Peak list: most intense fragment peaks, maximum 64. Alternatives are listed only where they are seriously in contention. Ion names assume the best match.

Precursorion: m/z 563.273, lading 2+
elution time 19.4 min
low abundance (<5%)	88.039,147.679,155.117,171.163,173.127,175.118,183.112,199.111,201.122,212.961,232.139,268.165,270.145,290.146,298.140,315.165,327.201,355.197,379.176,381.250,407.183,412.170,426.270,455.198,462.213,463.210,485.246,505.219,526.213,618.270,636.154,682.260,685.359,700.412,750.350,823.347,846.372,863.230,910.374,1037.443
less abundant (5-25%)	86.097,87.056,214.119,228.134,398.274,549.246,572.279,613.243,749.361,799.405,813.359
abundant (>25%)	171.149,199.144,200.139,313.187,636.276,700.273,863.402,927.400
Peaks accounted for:
175.118  y1
232.139  y2
379.176  y3
526.213  y4
613.243  y5
700.273  y6
813.359  y7
407.183  y7^2+
927.400  y8
199.144  b2
313.187  b3
426.270  b4
462.213  y4-CH4SO
549.246  y5-CH4SO
636.276  y6-CH4SO
682.260  y6-H2O
749.361  y7-CH4SO
863.402  y8-CH4SO
910.374  y8-NH3
455.198  y8-H2O^2+
171.149  a2
398.274  a4
173.127  IS-CO internal
183.112  IS-H2O internal
200.139  NI-CO internal
201.122  IS internal
214.119  VN internal
228.134  NI internal
315.165  NIS internal
327.201  VNI internal
86.097  immonium L/I
87.056  immonium N
What it could be: {"VVNISSM(ox)M(ox)GR": "99%"}
Modifications: oxidation on M7 and oxidation on M8; Calculated monoisotopic mass: 1124.5318 Da; Share of listed intensity explained: 89%; Bond coverage: 8 of 9; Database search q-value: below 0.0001; From protein: D-beta-hydroxybutyrate dehydrogenase, mitochondrial (BDH1, Q02337); Neutral mass: 1124.531 Da; Order taken from the database: none

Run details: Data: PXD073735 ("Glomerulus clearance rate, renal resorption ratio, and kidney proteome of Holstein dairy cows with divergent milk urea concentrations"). Sampled organism(s): Bos taurus. The sample: strain: German Holstein; material: kidney cortex and medulla; medium: total mixed ration, 15% crude protein. Proteins were subjected to digestion with trypsin. The peptides were measured on Q Exactive HF.